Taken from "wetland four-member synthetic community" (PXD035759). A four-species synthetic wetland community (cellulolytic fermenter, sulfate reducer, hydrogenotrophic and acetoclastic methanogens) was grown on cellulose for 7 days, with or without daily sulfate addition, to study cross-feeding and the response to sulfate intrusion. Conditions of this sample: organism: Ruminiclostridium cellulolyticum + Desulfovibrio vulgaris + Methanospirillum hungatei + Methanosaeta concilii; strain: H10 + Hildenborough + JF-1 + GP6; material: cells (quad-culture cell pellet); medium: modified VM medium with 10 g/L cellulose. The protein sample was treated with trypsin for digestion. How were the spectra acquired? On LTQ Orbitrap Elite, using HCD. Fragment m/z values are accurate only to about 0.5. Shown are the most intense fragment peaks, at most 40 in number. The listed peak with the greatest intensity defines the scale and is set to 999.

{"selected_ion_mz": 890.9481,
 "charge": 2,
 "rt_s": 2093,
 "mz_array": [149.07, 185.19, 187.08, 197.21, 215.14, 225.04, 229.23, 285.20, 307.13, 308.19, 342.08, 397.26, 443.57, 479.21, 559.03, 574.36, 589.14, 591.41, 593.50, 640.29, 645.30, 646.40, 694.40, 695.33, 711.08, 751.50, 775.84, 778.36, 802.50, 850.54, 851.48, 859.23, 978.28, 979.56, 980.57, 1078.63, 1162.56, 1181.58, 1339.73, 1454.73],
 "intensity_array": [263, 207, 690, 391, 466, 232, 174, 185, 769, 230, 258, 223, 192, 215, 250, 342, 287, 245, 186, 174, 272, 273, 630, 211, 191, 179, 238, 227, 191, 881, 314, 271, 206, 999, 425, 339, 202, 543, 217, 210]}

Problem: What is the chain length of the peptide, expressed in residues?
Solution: Peptide length = 16 residues.

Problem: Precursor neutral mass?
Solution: 1779.882 Da, i.e. (m/z − 1.00728) × 2.

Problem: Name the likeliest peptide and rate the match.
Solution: TLINNM(+15.99)VEGVTNGFQK
Match probability: 0.99

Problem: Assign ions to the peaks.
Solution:
- y9, 979.56
- y8, 850.54
- a2, 187.08
- y6, 694.40
- b2, 215.14
- y9 iso1, 980.57
- b2-18, 197.21
- y10, 1078.63
- y8 iso1, 851.48
- y12, 1339.73
- y4, 479.21
- y6 iso1, 695.33
- b7, 802.50
- y5, 593.50

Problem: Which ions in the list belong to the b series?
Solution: b2 and b7.

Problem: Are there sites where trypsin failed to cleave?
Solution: No missed sites.

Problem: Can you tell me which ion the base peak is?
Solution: The ion y9 accounts for m/z 979.56: the last 9 residues (EGVTNGFQK), charge 1+.